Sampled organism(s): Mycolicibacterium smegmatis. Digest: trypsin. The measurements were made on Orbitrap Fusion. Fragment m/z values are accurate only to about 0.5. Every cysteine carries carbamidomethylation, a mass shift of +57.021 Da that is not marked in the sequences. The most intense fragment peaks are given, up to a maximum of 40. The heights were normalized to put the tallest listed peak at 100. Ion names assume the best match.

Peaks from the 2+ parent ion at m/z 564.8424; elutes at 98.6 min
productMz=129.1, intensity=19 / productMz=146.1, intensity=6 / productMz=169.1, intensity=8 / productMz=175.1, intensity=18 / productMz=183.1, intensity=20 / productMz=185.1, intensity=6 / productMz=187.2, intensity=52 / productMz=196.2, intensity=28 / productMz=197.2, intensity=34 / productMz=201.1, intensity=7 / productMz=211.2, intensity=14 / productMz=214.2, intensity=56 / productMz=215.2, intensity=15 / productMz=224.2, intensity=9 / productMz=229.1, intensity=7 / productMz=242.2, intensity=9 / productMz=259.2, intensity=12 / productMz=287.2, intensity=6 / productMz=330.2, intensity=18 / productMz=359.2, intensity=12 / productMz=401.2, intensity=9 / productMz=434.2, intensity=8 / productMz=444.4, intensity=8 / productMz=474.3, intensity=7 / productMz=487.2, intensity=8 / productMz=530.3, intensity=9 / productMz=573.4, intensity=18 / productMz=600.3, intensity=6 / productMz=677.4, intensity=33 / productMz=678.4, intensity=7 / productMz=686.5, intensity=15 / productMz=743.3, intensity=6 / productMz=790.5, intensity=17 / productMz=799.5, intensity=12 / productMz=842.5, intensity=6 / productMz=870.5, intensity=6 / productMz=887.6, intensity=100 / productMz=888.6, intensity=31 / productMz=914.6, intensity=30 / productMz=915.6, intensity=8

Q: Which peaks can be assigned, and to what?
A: 175.1: y1 +R | 401.2: y3 +LI | 530.3: y4 +E | 677.4: y5 +F | 790.5: y6 +L | 887.6: y7 +P | 444.4: y7++ | 242.2: b2 +QI | 330.2: y5-H2O++ | 870.5: y7-NH3 | 224.2: b2-H2O | 434.2: b4-H2O | 214.2: a2 | 678.4: y5 M+1 | 888.6: y7 M+1

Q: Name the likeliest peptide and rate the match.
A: {"QIPLFELIR": 0.99}

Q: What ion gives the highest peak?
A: m/z 887.6: y7, the last 7 residues (PLFELIR), charge 1+.

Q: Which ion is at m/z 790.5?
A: It is y6 at m/z 790.5: the last 6 residues (LFELIR), charge 1+.